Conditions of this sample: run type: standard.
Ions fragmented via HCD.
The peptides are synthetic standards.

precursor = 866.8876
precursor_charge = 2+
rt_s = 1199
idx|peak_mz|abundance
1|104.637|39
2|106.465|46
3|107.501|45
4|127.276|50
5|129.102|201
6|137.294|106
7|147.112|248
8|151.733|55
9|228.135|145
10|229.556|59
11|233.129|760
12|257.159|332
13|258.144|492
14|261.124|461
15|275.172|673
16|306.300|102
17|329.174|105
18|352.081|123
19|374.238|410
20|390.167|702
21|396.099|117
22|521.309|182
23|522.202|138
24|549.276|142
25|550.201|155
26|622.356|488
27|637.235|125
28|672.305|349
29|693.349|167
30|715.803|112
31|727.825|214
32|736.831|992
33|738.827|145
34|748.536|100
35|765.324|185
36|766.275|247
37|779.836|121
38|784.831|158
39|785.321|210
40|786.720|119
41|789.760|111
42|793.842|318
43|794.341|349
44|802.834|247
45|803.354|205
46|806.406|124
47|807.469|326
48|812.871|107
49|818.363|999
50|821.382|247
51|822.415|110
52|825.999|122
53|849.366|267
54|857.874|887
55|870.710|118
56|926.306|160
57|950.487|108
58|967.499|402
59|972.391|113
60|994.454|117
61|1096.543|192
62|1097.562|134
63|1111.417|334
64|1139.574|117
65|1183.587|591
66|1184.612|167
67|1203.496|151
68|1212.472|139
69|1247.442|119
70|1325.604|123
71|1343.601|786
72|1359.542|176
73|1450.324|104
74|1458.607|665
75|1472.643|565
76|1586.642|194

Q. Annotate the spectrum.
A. y1 +K (147.11), y2 +Q (275.17), y3 +V (374.24), y4 +F (521.31), y5 +T (622.36), y7 +GK (807.47), y8 +C[Carbamidomethyl] (967.50), y9 +E (1096.54), y10 +S (1183.59), y11 +C[Carbamidomethyl] (1343.60), y11++ (672.31), y12 +E (1472.64), y12++ (736.83), y13++ +Y (818.36), b2 +PY (261.12), b3 +E (390.17), b4 +C[Carbamidomethyl] (550.20), b5 +S (637.24), b6 +E (766.28), b7 +C[Carbamidomethyl] (926.31), b9 +GK (1111.42), b10 +T (1212.47), b11 +F (1359.54), b12 +V (1458.61), b13 +Q (1586.64), b13++ (793.84), y1-H2O (129.10), y2-H2O (257.16), y2-NH3 (258.14), y8-NH3 (950.49), y11-H2O (1325.60), y12-H2O++ (727.83), b13-H2O++ (784.83), b13-NH3++ (785.32), a2 (233.13), a4 (522.20), precursor-H2O++ (857.87), internal VQ (228.14), b13++ 13C (794.34)

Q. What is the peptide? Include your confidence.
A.
#1 PYEC[Carbamidomethyl]SEC[Carbamidomethyl]GKTFVQK	almost certain

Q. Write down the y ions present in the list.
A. y1, y2, y3, y4, y5, y7, y8, y9, y10, y11, y12 and y13.

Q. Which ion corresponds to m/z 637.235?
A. The ion at m/z 637.235 is b5, corresponding to the first 5 residues (PYECS), charge 1+.

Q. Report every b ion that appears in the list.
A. b2, b3, b4, b5, b6, b7, b9, b10, b11, b12 and b13.